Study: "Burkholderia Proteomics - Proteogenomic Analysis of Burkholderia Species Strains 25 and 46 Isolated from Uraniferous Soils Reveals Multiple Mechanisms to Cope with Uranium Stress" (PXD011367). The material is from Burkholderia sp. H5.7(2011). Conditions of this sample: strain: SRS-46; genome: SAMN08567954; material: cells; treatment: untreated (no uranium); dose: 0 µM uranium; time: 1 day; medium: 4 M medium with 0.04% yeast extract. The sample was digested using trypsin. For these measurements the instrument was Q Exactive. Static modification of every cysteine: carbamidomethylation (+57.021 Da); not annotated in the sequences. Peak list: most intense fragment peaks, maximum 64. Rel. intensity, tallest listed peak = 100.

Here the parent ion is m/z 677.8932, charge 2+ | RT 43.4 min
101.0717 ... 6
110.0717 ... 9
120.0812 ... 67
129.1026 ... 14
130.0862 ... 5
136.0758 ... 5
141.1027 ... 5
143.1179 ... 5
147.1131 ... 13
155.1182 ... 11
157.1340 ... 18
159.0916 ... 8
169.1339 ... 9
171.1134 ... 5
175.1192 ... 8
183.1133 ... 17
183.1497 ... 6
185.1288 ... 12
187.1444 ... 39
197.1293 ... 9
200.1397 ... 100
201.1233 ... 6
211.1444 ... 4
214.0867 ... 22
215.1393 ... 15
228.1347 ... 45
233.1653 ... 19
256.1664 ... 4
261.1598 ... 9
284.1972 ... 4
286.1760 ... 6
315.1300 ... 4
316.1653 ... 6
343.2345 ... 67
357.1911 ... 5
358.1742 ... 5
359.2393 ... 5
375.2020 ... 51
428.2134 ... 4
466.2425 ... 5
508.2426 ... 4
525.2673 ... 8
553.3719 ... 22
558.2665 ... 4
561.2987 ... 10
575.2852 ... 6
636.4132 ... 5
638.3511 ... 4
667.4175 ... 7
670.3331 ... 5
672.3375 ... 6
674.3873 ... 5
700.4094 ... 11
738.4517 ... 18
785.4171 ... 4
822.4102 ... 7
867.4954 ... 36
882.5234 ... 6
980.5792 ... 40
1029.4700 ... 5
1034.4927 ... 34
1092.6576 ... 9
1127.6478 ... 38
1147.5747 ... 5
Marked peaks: F immonium = 120.0812, y1-H2O = 129.1026, y1-NH3 = 130.0862, y1 = 147.1131, int(PV-CO) = 169.1339, int(PI-CO) = 183.1497, int(PV) = 197.1293, a2 = 200.1397, int(PI) = 211.1444, b2 = 228.1347, int(LF-CO) = 233.1653, int(LF) = 261.1598, int(EAN) = 315.1300, y3 = 343.2345, b3-H2O = 357.1911, b3-NH3 = 358.1742, b3 = 375.2020, int(IEAN) = 428.2134, y5 = 553.3719, y6 = 667.4175, y7 = 738.4517, y8 = 867.4954, y9 = 980.5792, y10 = 1127.6478
Peptide matches:
#1 NLFIEANPIPVK, 99%
Formula: C64H103N15O17
Precursor mass error: +4.6 ppm
Share of listed intensity explained: 62%
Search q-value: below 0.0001
Measured neutral mass: 1353.772 Da
Residues whose order the peaks leave open: N1-L2, P8-I9, P10-V11